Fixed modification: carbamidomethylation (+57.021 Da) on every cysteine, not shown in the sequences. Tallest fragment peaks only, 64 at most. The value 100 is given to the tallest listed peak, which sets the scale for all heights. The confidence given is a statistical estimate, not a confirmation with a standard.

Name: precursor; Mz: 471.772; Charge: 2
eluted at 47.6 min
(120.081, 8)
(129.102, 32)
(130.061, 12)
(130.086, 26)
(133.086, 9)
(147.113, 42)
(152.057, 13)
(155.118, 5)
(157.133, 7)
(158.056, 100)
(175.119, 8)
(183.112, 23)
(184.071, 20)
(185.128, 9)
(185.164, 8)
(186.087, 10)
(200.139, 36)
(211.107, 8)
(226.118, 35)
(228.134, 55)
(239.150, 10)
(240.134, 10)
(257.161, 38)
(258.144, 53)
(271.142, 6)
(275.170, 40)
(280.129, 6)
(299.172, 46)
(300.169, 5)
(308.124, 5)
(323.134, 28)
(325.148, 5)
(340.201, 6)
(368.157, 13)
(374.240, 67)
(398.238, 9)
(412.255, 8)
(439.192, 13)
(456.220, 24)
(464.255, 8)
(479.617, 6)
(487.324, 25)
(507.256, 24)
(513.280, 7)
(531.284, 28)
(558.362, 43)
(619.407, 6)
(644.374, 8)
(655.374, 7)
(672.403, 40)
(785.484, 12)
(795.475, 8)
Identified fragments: 147.113 is y1 +K; 275.170 is y2 +Q; 374.240 is y3 +V; 487.324 is y4 +I; 558.362 is y5 +A; 672.403 is y6 +N; 785.484 is y7 +L; 158.056 is b1 +(carb)-N; 271.142 is b2 +L; 456.220 is b4 +NA; 129.102 is y1-H2O; 130.086 is y1-NH3; 257.161 is y2-H2O; 258.144 is y2-NH3; 655.374 is y6-NH3; 368.157 is b3-NH3; 439.192 is b4-NH3; 130.061 is a1; 157.133 is AI-CO internal; 185.128 is AI internal; 186.087 is NA internal; 200.139 is LN-CO internal; 228.134 is LN internal; 299.172 is LNA internal; 398.238 is NAIV internal; 412.255 is LNAI internal
Possible identities:
* (carb)-NLNAIVQK (prob. 85%)
Modified residues: carbamylation on the N-terminus
Protein match: Coronin-1A (Coro1a, O89053)
Residues: 439-446
Species: Mus musculus
Observed mass: 941.529 Da

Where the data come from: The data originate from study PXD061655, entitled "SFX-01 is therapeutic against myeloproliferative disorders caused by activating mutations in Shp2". The sample derives from Mus musculus. Experimental condition: material: CD11b+ myeloid bone marrow cells; genotype: Ptpn11 D61G heterozygous; time: 2 h; medium: serum-free medium; extract: TiO2-enriched phosphopeptides. Digestion: trypsin. The mass spectrometer was Q Exactive.